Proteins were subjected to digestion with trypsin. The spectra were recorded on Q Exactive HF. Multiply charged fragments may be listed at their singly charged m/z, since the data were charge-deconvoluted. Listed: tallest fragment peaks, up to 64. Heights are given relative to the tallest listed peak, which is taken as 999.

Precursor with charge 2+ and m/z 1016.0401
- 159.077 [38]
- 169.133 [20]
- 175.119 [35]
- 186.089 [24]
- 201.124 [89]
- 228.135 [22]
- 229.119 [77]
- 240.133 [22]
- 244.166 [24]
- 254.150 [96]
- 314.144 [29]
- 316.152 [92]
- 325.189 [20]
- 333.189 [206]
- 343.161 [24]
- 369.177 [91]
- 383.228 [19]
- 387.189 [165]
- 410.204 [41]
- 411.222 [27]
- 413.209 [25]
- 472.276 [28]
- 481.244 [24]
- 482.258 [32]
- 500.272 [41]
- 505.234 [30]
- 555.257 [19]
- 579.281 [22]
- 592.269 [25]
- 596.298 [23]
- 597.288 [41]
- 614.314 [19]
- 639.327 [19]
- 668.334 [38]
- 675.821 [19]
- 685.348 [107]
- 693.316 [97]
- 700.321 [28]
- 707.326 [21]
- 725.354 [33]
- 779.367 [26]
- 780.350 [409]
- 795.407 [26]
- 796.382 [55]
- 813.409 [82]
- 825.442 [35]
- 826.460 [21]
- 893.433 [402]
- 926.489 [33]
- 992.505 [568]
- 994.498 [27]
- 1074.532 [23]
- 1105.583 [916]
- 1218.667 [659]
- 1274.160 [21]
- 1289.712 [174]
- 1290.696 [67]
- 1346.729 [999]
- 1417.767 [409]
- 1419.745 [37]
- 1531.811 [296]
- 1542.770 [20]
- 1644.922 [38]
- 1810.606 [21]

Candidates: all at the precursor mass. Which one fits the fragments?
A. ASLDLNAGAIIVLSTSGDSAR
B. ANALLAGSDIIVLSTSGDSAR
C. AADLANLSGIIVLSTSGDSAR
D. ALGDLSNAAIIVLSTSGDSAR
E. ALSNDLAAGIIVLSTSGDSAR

Answer: A

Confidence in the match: almost certain
Peak labels: 159.077 is b2; 175.119 is y1; 186.089 is int. NA; 201.124 is int. SL; 228.135 is int. LN; 229.119 is int. LD; 244.166 is a3; 254.150 is b3-H2O; 314.144 is int. NAGA; 316.152 is int. SLD; 333.189 is y3; 343.161 is int. DLN; 369.177 is b4-H2O; 387.189 is b4; 472.276 is a5; 482.258 is b5-H2O; 500.272 is b5; 505.234 is y5; 592.269 is y6; 596.298 is b6-H2O; 597.288 is b6-NH3; 614.314 is b6; 685.348 is b7; 693.316 is y7; 725.354 is b8-NH3; 780.350 is y8; 795.407 is b9-H2O; 796.382 is b9-NH3; 813.409 is b9; 893.433 is y9; 926.489 is b10; 992.505 is y10; 1105.583 is y11; 1218.667 is y12; 1289.712 is y13; 1346.729 is y14; 1417.767 is y15; 1531.811 is y16